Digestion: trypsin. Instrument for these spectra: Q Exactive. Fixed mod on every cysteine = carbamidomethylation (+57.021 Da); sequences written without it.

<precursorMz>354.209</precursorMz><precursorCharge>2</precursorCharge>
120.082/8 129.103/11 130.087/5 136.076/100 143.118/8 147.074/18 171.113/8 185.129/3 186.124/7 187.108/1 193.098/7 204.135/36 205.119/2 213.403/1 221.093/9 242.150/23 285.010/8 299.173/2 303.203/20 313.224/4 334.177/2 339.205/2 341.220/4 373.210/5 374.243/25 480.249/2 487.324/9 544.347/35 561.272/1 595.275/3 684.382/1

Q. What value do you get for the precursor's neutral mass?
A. Evaluating 2 × (m/z − 1.00728) gives 706.403 Da.

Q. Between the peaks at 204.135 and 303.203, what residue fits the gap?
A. Peak-to-peak difference 99.068; matches valine (V), residue mass 99.068.

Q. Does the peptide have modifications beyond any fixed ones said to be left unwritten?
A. No.

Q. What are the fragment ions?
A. y2 204.135, y3 303.203, y4 374.243, y5 487.324, y6 544.347, b2 221.093, b3 334.177, y1-H2O 129.103, y1-NH3 130.087, y2-H2O 186.124, y2-NH3 187.108, a2 193.098, int. GI-CO 143.118, int. GI 171.113, int. IA 185.129, int. GIA 242.150, int. GIAV 341.220, Y immonium 136.076

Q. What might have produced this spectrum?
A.
#1 YGIAVGK | confident

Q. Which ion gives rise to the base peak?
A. The annotation at m/z 136.076 is Y immonium, which stands for the immonium ion of tyrosine.

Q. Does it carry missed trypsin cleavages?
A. No site was missed.

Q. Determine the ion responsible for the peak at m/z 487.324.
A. m/z 487.324, ion y5, the last 5 residues (IAVGK), charge 1+.

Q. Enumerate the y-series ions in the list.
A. y2, y3, y4, y5 and y6.